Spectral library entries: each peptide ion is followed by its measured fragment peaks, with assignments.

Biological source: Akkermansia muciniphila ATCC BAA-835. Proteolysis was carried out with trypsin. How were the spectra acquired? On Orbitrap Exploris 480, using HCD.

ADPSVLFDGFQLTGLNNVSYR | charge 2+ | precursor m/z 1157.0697
129.102, 50; 167.082, 28 "internal PS-H2O"; 175.119, 25 "y1"
185.092, 26 "internal PS"; 266.150, 58 "internal PSV-H2O"; 284.161, 42 "internal PSV"
353.145, 51 "b4-H2O"; 371.155, 21 "b4"; 397.245, 33 "internal PSVL"
425.214, 66 "y3"; 452.215, 83 "b5-H2O"; 470.224, 47 "b5"
583.309, 76 "b6"; 659.339, 30 "internal PSVLFD"; 730.378, 34 "b7"
752.367, 46 "y6"; 807.391, 25; 843.962, 30
922.476, 90 "y8"; 999.548, 95; 1022.528, 49
1023.525, 100 "y9"; 1049.492, 32 "b10"; 1064.547, 33
1112.632, 30; 1136.605, 72 "y10"; 1148.616, 21
1227.657, 22; 1264.665, 67 "y11"; 1330.203, 22
1374.726, 24; 1411.734, 23 "y12"; 1468.759, 72 "y13"
1583.788, 62 "y14"; 1622.846, 20; 1686.908, 21
1730.867, 52; 1731.846, 57; 1843.933, 29 "y16"
1844.929, 41 "y16+i"
Confidence: high